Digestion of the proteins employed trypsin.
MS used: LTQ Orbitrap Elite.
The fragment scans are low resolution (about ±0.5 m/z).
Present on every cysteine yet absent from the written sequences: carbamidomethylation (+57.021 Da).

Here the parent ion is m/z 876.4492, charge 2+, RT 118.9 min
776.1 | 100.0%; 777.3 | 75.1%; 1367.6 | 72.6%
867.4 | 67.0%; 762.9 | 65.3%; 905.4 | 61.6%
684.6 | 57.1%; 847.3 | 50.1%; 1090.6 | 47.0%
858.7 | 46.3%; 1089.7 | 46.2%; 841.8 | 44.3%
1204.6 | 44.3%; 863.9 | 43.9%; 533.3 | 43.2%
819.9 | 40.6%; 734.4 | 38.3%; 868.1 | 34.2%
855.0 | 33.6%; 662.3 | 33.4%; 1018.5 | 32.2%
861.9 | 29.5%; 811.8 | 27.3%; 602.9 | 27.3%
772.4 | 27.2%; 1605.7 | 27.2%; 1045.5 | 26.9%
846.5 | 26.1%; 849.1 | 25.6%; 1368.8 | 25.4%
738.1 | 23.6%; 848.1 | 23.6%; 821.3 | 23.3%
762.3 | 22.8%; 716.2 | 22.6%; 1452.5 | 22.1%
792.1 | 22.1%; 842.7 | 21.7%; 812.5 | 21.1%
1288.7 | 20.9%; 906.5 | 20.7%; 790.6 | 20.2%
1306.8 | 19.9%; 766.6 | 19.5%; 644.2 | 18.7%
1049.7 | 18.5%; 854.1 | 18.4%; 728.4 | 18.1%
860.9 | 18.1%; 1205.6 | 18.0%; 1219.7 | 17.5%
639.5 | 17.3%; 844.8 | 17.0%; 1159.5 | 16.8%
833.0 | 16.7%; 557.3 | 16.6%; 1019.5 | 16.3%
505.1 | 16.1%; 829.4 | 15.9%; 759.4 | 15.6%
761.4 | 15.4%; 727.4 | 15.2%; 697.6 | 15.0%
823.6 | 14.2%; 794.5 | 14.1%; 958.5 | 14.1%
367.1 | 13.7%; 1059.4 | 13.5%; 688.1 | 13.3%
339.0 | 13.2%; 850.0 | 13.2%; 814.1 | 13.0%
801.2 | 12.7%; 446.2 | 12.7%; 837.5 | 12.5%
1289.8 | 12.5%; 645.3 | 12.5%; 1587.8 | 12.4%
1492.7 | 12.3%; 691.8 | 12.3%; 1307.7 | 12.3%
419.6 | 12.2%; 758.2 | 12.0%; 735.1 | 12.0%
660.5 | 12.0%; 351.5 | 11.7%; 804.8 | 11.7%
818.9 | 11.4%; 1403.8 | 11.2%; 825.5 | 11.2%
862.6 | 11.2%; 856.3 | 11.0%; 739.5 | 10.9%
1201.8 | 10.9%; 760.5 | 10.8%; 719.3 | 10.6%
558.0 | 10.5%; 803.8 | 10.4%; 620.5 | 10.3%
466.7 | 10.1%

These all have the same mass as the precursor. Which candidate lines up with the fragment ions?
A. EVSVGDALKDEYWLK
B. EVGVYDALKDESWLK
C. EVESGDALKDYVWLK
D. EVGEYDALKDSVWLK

B.

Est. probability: 0.99
Identified fragments:
446.2  y3
533.3  y4
662.3  y5
905.4  y7
1018.5  y8
1089.7  y9
1204.6  y10
602.9  y10^2+
1367.6  y11
684.6  y11^2+
762.3  y13^2+
847.3  b8
1090.6  b10
1492.7  b13
1605.7  b14
367.1  b4-H2O
716.2  b7-H2O
829.4  b8-H2O
958.5  b9-NH3
867.4  prec-H2O^2+
848.1  b8 13C
906.5  y7 13C
1019.5  y8 13C
1205.6  y10 13C
1368.8  y11 13C